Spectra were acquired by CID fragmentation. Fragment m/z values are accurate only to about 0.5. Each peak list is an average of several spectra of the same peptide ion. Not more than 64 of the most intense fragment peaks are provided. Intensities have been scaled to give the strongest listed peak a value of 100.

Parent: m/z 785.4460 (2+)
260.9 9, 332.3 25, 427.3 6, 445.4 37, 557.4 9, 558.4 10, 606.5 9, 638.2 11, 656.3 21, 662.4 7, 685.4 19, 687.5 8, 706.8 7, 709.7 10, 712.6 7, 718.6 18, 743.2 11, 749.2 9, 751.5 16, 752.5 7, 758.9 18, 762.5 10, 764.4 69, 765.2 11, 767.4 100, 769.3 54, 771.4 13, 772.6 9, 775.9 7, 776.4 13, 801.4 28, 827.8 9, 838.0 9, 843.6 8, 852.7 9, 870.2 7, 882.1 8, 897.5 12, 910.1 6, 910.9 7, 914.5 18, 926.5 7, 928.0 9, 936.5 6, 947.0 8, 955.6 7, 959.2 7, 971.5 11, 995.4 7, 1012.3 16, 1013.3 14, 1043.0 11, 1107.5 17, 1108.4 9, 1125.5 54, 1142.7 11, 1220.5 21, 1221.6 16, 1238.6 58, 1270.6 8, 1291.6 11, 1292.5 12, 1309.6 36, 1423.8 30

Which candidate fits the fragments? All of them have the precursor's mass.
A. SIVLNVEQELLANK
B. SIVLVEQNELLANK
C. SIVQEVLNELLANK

Option: C; peptide: SIVQEVLNELLANK. Count the b and y ions that match: 12 for A, 14 for B and 19 for C.

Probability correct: 99%
What each peak is: 1238.6 = b11; 769.3 = b7; 1125.5 = b10; 445.4 = y4; 1309.6 = b12; 1423.8 = b13; 801.4 = y7; 332.3 = y3; 1220.5 = b11-H2O; 656.3 = b6; 685.4 = y12++; 914.5 = y8; 1107.5 = b10-H2O; 751.5 = b7-H2O; 1012.3 = b9; 776.4 = precursor-H2O++; 1292.5 = b12-NH3; 897.5 = y8-NH3; 1291.6 = b12-H2O; 1142.7 = y10; 638.2 = b6-H2O; 558.4 = y5; 1108.4 = b10-H2O isotope; 260.9 = y2; 557.4 = b5; 687.5 = y6; 1270.6 = y11; 752.5 = b7-H2O isotope; 427.3 = y4-H2O